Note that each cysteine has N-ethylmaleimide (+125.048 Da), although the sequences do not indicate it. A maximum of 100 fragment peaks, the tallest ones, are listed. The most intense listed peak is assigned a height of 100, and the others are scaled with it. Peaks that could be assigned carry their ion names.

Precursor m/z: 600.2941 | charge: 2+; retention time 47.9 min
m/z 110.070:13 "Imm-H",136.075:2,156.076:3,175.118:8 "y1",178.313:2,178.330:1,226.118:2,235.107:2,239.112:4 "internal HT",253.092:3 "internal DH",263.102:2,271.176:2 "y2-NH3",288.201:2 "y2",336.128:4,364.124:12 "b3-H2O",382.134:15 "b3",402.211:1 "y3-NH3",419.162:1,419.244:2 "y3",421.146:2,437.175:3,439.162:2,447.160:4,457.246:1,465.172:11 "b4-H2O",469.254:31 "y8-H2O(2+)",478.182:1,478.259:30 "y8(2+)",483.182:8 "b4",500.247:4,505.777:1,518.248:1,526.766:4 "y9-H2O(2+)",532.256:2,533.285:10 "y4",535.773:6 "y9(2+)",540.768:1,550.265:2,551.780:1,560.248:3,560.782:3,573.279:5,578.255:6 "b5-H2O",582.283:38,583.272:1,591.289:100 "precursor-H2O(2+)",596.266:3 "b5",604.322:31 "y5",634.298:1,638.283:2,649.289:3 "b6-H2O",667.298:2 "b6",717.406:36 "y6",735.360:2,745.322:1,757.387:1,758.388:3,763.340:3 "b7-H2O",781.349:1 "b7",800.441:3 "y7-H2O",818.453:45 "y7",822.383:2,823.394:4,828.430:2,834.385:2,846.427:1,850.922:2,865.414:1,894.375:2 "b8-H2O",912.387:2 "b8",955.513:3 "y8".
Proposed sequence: EDHTLANMLR [99%]
Mods: none; Molecular formula: C49H82N16O17S; Calculated mass: 1198.5765 Da; Precursor error: -2.3 ppm; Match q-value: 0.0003

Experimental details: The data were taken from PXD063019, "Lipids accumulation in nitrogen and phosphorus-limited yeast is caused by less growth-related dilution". The study's record names Yarrowia lipolytica and Rhodotorula toruloides. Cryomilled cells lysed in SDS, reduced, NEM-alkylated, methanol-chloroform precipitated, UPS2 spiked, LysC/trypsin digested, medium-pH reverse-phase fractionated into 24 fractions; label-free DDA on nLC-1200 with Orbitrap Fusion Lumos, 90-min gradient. Enzyme used for proteolysis: trypsin. These are HCD spectra.